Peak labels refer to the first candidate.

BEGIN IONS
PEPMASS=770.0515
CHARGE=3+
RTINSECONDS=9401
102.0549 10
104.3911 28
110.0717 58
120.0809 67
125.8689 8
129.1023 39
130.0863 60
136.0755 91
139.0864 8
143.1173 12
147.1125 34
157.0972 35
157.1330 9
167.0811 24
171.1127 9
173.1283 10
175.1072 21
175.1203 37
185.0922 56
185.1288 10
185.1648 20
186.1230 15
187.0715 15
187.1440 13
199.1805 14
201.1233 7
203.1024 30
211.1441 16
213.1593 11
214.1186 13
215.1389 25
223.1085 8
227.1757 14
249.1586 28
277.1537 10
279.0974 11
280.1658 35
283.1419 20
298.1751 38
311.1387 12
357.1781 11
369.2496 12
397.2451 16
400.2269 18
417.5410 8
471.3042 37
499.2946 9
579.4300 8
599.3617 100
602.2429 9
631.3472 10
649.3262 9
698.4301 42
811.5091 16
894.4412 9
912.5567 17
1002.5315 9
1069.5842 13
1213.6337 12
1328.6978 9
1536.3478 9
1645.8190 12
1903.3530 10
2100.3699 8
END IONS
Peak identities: 175.1203 [y(1) +R], 471.3042 [y(4) +PAK], 599.3617 [y(6) +GA], 698.4301 [y(7) +V], 811.5091 [y(8) +L], 912.5567 [y(9) +T], 1213.6337 [y(12) +DGE], 1328.6978 [y(13) +D], 203.1024 [b(2) +TT], 1645.8190 [y(16)-64], 185.0922 [b(2)-18], 175.1072 [a(2)], 280.1658 [internal-PSI-18], 298.1751 [internal-PSI], 397.2451 [internal-PSIV], 631.3472 [internal-PSIVAY], 102.0549 [Imm-E], 136.0755 [Imm-Y]
Putative IDs:
1. TTPSIVAYM(+15.99)DDGETLVGAPAKR (prob. 0.90)
Mods: oxidation on M9; Calculated mass: 2307.1417 Da; Explained intensity: 42%; Taxon: Bordetella bronchiseptica

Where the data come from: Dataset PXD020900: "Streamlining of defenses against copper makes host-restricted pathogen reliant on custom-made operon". Source species: Bordetella bronchiseptica. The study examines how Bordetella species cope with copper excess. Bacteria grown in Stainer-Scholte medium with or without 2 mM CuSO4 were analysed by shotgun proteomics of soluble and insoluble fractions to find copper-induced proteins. Conditions of this sample: material: cells; medium: Stainer-Scholte medium. Cleavage enzyme: trypsin. Mass spectrometer: Q Exactive.